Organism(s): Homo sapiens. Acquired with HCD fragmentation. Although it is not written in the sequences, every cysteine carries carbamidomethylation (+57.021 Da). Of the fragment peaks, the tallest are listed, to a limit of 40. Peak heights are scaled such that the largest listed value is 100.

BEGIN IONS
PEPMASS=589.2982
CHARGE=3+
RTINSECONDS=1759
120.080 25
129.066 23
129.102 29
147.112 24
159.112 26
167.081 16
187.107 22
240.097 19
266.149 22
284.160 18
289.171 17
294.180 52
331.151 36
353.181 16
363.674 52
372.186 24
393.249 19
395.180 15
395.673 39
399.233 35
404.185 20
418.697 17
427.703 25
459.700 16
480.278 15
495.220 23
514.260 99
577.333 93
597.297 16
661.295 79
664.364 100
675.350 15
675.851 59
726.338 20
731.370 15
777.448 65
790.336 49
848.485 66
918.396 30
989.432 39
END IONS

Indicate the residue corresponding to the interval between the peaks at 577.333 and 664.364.
A gap of 87.031 fits serine (S), residue mass 87.032.

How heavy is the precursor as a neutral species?
A neutral mass of 1764.873 Da follows from (m/z − 1.00728) × 3.

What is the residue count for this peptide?
A total of 15 residues.

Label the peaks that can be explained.
147.112 -> y(1)+ +K | 294.180 -> y(2)+ +F | 393.249 -> y(3)+ +V | 480.278 -> y(4)+ +S | 577.333 -> y(5)+ +P | 289.171 -> y(5)++ | 664.364 -> y(6)+ +S | 777.448 -> y(7)+ +L | 848.485 -> y(8)+ +A | 399.233 -> b(3)+ +RLE | 514.260 -> b(4)+ +D | 661.295 -> b(5)+ +M[Oxidation] | 331.151 -> b(5)++ | 790.336 -> b(6)+ +E | 395.673 -> b(6)++ | 918.396 -> b(7)+ +Q | 459.700 -> b(7)++ | 989.432 -> b(8)+ +A | 495.220 -> b(8)++ | 129.102 -> y(1)-H2O+ | 597.297 -> b(5)-CH4SO+ | 726.338 -> b(6)-CH4SO+ | 159.112 -> SV-CO internal | 187.107 -> SV internal | 266.149 -> PSV-H2O internal | 284.160 -> PSV internal | 120.080 -> immonium F

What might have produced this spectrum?
1. RLEDM[Oxidation]EQALSPSVFK: 99%

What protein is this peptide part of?
Plasma protease C1 inhibitor (SERPING1, P05155), residues 366 to 380.

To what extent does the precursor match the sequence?
By calculation the m/z is 589.2978, which means an error of +0.6 ppm.

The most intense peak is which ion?
The identity of the m/z 664.364 peak is y(6)+: the last 6 residues (SPSVFK), charge 1+.

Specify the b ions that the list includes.
b3, b4, b5, b6, b7 and b8.